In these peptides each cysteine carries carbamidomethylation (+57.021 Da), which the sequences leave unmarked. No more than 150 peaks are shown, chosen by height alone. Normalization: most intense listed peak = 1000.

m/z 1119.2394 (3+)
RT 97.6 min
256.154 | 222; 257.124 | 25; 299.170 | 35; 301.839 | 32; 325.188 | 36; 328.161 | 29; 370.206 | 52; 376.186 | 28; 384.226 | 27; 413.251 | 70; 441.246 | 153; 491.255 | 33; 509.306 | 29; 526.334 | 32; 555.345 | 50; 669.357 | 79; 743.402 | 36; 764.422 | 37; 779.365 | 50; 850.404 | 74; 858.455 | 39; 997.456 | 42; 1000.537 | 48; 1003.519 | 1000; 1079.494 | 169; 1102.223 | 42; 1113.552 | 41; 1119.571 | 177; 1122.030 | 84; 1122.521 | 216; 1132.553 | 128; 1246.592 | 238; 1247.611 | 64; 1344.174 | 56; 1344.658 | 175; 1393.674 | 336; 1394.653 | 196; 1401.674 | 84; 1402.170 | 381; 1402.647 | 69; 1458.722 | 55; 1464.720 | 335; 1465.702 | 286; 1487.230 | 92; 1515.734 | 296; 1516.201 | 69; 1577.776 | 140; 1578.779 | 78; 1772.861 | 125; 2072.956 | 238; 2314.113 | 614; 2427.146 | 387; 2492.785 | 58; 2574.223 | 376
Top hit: IAAAGGIDLFLAGLGEDGHLAFNEPGSSLASQTR
Chance of being right: 90%
Mods: none
Formula: C147H231N41O49
Calculated monoisotopic mass: 3354.6844 Da
Mass error: +3.6 ppm
Matched intensity: 59%
Cleavages seen: 16 of 33
Source protein: glucosamine-6-phosphate deaminase (SMACR_03835, A0A8S8ZHP8)
Position in protein: 120-153
Taxon: Sordaria macrospora
Residues the ladder does not order: I1-G5, G13-L14, G15-H19, P25-A30, S31-R34
Fragment matches: 257.124 -> internal AAGG; 299.170 -> internal AGGI; 376.186 -> internal DLF; 384.226 -> b5; 413.251 -> a6; 441.246 -> b6; 491.255 -> y4; 669.357 -> b8; 764.422 -> b9-H2O; 1003.519 -> y10; 1113.552 -> precursor-NH3+++; 1122.030 -> y22++; 1132.553 -> y11; 1246.592 -> y12; 1344.174 -> y26++; 1393.674 -> y13; 1401.674 -> y27++; 1464.720 -> y14; 1577.776 -> y15; 1578.779 -> y15 isotope; 2072.956 -> y20; 2314.113 -> y23; 2427.146 -> y24; 2574.223 -> y25

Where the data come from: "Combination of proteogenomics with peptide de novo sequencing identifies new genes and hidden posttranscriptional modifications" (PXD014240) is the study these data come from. Biological source: Sordaria macrospora. Sample conditions: strain: R19027 (wild type); genotype: wild type; genome: PRJNA391581; material: mycelium; time: 7 days; medium: BMM liquid medium; method: trypsin digestion, pH 8. The proteins underwent trypsin digestion.